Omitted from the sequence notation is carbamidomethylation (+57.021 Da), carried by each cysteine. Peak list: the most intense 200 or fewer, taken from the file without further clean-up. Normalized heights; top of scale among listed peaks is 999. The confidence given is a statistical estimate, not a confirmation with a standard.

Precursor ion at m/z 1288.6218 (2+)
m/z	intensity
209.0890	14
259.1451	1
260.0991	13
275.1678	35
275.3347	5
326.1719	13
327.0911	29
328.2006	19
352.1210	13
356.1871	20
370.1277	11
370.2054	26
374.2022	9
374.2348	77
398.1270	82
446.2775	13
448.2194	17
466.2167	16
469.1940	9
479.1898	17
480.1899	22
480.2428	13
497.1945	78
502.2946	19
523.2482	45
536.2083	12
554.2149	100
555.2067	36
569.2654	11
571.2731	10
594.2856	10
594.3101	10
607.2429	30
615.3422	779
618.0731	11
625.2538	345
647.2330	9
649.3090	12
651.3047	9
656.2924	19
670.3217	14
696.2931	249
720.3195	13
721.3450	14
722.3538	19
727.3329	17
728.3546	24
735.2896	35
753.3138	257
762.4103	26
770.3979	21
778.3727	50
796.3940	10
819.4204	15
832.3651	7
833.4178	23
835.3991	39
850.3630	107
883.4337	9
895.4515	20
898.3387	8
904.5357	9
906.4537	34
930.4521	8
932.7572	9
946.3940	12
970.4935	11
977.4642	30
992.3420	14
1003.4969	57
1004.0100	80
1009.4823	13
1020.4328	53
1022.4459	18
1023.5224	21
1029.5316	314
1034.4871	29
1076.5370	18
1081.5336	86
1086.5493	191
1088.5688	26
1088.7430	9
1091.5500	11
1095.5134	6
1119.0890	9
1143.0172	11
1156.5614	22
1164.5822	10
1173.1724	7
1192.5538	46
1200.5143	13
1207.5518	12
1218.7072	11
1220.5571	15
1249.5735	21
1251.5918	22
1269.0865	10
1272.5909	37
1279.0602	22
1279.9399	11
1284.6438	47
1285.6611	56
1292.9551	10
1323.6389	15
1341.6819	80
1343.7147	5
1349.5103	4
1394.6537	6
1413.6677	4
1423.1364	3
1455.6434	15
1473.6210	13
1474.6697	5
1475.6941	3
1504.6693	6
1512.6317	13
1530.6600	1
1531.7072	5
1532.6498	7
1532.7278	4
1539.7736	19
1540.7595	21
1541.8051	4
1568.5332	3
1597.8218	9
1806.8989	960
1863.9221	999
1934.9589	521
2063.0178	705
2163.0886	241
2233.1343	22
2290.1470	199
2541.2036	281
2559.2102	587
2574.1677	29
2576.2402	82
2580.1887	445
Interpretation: GNDGAVGAAGPP[Oxidation]GPTGPTGPP[Oxidation]GFP[Oxidation]GAVGAK
Posterior probability: 0.70
Neutral mass: 2575.229 Da
Assignments:
ion	m/z
y3	275.17
y4	374.23
y6	502.29
y7	615.34
y8	762.41
y9	819.42
y11	1029.53
y12	1086.55
y14	1284.64
y15	1341.68
y17	1539.77
y17^2+	770.40
y20	1806.90
y21	1863.92
y22	1934.96
y23^2+	1003.50
y24	2063.02
y25^2+	1081.53
y26	2233.13
y27	2290.15
y15-H2O	1323.64
y20-NH3^2+	895.45
y29-NH3^2+	1251.59
b4-NH3	327.09
b5-NH3	398.13
b6-NH3	497.19
b7-NH3	554.21
b8-NH3	625.25
b9-NH3	696.29
b10-NH3	753.31
b11-NH3	850.36
b13-NH3	1020.43
b19-NH3	1530.66
p	2576.24
int. PP[Oxidation]GPTG	523.25

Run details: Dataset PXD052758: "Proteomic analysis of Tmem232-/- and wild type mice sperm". The sample material stems from Mus musculus. Sample conditions: material: sperm from caudal epididymis; time: 8 weeks old; multiplexed genotypes: Tmem232 knockout and wild type. enzyme=trypsin. Instrument used: timsTOF Pro. Where isotope peaks gave a fragment's charge, it was converted to its singly charged m/z.